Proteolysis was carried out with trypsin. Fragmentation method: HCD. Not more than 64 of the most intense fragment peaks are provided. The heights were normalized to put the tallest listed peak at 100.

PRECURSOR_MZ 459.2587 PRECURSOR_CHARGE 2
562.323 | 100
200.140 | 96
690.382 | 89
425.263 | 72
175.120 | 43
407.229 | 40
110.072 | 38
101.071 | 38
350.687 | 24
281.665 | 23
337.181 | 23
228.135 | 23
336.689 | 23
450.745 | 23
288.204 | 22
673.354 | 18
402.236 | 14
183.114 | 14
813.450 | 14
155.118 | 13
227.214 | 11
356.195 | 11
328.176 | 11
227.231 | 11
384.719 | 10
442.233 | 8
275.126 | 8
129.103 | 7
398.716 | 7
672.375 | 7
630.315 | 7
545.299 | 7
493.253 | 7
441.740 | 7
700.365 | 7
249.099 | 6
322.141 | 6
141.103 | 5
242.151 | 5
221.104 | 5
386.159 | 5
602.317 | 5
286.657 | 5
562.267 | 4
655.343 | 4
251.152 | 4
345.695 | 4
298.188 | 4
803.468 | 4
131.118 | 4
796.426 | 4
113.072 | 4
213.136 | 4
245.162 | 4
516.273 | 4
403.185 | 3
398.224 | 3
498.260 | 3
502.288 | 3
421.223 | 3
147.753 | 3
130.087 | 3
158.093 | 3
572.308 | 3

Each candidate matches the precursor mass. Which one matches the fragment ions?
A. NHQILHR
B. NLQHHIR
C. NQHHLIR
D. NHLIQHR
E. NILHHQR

B
Compare the matched b and y ions: 5 for A, 13 for B, 5 for C, 3 for D and 6 for E.

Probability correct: 99%
Ions assigned: imm Q at 101.071, imm H at 110.072, y1-NH3 at 158.093, y1 at 175.120, a2 at 200.140, b2 at 228.135, int. LQ at 242.151, int. HI at 251.152, int. HH at 275.126, y4^2 at 281.665, y2 at 288.204, y5-NH3^2 at 337.181, y5^2 at 345.695, b3 at 356.195, y6^2 at 402.236, int. QHH at 403.185, y3 at 425.263, precursor-NH3^2 at 450.745, b4 at 493.253, int. LQHH at 516.273, y4-NH3 at 545.299, y4 at 562.323, a5 at 602.317, b5 at 630.315, y5-NH3 at 673.354, y5 at 690.382, y6 at 803.468